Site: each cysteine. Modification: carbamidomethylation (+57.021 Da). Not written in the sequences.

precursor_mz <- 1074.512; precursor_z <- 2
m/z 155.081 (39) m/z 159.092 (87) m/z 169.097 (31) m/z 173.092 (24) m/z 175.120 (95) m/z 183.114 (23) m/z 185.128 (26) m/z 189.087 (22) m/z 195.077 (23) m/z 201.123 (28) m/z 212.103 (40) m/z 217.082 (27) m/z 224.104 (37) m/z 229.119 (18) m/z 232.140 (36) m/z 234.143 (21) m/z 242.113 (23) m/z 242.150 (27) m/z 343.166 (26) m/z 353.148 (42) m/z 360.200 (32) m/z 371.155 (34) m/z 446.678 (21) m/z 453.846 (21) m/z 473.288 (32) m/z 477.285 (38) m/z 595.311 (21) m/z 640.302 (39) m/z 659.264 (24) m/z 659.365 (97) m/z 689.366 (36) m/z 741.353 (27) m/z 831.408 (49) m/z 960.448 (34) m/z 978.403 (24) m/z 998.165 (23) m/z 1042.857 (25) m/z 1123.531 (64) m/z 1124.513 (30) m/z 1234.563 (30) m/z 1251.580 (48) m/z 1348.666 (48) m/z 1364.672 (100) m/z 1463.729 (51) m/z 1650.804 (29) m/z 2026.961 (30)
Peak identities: 175.120 -> y1 | 232.140 -> y2 | 360.200 -> y3 | 473.288 -> y4 | 659.365 -> y5 | 831.408 -> y7 | 960.448 -> y8 | 1123.531 -> y9 | 1251.580 -> y10 | 1364.672 -> y11 | 1463.729 -> y12 | 343.166 -> y3-NH3 | 1234.563 -> y10-NH3 | 155.081 -> internal-GP | 189.087 -> internal-SE-CO | 212.103 -> internal-GPG | 217.082 -> internal-SE | 224.104 -> internal-PGS-H2O | 242.113 -> internal-PGS | 242.150 -> internal-LQ | 371.155 -> internal-PGSE | 159.092 -> imm(W)
First choice: AGPGSEWVLQYEGDWIQGR
Reliability: 0.99
Elemental formula: C97H138N26O30; Monoisotopic mass: 2147.0072 Da; Intensity explained: 61%; Cleavages seen: 11 of 18; Protein match: Uncharacterized protein (CHLRE_13g567363v5, A0A2K3CZD8); Protein's organism: Chlamydomonas reinhardtii; Measured neutral mass: 2147.009 Da; Stretches of unproven order: A1-W7, G13-D14

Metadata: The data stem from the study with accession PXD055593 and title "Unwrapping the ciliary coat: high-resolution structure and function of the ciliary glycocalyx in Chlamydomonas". The sample is from Chlamydomonas reinhardtii. Experimental condition: strain: M32; genotype: wild type; material: isolated cilia. The protein sample was treated with trypsin for digestion. MS/MS on Q Exactive HF, fragmentation by HCD.